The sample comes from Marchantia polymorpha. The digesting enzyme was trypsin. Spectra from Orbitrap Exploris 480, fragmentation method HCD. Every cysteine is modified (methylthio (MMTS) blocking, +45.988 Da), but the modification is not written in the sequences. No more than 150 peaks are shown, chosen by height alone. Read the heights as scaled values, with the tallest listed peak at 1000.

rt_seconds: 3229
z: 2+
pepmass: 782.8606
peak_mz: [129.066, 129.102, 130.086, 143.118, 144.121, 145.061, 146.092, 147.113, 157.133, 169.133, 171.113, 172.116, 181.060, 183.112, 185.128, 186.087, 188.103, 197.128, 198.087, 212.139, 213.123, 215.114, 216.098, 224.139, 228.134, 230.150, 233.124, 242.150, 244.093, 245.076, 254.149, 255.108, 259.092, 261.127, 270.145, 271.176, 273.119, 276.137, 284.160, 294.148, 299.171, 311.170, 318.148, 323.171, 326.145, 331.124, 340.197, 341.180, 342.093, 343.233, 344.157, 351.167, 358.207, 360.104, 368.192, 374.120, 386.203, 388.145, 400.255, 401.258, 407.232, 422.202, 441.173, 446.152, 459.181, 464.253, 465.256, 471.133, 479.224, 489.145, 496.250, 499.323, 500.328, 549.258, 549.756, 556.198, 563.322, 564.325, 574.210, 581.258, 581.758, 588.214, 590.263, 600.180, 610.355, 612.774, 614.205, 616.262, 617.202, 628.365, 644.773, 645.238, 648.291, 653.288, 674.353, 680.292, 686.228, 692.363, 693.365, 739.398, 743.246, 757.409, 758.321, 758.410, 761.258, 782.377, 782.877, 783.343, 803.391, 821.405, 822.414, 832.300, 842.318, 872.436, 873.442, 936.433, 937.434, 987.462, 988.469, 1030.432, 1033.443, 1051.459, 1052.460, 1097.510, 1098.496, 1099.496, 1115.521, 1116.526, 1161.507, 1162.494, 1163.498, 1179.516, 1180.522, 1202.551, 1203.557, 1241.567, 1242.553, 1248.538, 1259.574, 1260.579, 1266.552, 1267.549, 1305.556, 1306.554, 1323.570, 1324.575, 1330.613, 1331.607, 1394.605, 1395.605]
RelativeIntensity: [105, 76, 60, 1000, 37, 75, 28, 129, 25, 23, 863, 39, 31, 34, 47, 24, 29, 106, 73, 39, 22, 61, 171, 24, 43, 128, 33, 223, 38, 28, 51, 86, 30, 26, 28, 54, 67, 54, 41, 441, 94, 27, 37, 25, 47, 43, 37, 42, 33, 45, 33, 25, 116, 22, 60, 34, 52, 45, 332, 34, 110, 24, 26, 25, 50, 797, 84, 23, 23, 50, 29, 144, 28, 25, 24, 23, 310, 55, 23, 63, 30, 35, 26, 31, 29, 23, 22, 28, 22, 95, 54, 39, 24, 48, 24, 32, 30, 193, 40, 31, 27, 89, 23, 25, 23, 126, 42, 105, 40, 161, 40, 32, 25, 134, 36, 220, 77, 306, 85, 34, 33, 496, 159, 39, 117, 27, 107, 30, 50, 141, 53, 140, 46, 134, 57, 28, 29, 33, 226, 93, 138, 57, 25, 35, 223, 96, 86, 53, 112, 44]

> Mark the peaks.
147.113: y1
294.148: y2
407.232: y3
464.253: y4
563.322: y5
692.363: y6
821.405: y7
936.433: y8
1051.459: y9
1179.516: y10
590.263: y10(2+)
1266.552: y11
1323.570: y12
1394.605: y13
171.113: b2
242.150: b3
299.171: b4
386.203: b5
129.102: y1-H2O
130.086: y1-NH3
230.150: y2-CH4SO
276.137: y2-H2O
343.233: y3-CH4SO
400.255: y4-CH4SO
499.323: y5-CH4SO
628.365: y6-CH4SO
674.353: y6-H2O
757.409: y7-CH4SO
803.391: y7-H2O
872.436: y8-CH4SO
987.462: y9-CH4SO
1033.443: y9-H2O
1115.521: y10-CH4SO
1161.507: y10-H2O
1162.494: y10-NH3
581.258: y10-H2O(2+)
1202.551: y11-CH4SO
1248.538: y11-H2O
1259.574: y12-CH4SO
1305.556: y12-H2O
1306.554: y12-NH3
653.288: y12-H2O(2+)
1330.613: y13-CH4SO
224.139: b3-H2O
368.192: b5-H2O
496.250: b6-H2O
143.118: a2
271.176: a4
358.207: a5
129.066: internal-AG
145.061: internal-GS
157.133: internal-LA-CO
185.128: internal-LA
188.103: internal-SQ-CO
198.087: internal-SQ-H2O
216.098: internal-SQ
244.093: internal-QD
245.076: internal-DE
255.108: internal-GSQ-H2O
259.092: internal-EE
261.127: internal-LM[+15.9949]
273.119: internal-GSQ
318.148: internal-GLM[+15.9949]
331.124: internal-SQD
342.093: internal-DDE-H2O
344.157: internal-AGSQ
360.104: internal-DDE
374.120: internal-DEE
388.145: internal-GSQD
446.152: internal-SQDD
489.145: internal-DDEE
144.121: a2 M+1
172.116: b2 M+1
401.258: y4-CH4SO M+1
465.256: y4 M+1
500.328: y5-CH4SO M+1
564.325: y5 M+1
581.758: y10-H2O(2+) M+1
693.365: y6 M+1
758.410: y7-CH4SO M+1
822.414: y7 M+1
873.442: y8-CH4SO M+1
937.434: y8 M+1
988.469: y9-CH4SO M+1
1052.460: y9 M+1
1116.526: y10-CH4SO M+1
1163.498: y10-NH3 M+1
1180.522: y10 M+1
1203.557: y11-CH4SO M+1
1260.579: y12-CH4SO M+1
1267.549: y11 M+1
1324.575: y12 M+1
1331.607: y13-CH4SO M+1
1395.605: y13 M+1

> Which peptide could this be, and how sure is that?
GLAGSQDDEEVGLM[+15.9949]K (near certain)

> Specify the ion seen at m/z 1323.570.
mz=1323.570; ion=y12; description=the last 12 residues (GSQDDEEVGLMK), charge 1+

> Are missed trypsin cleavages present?
No.

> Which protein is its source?
Sugar phosphate transporter domain-containing protein (AXG93_3457s1370, A0A176VZI3), residues 321 to 335 (shared; other genes: 1).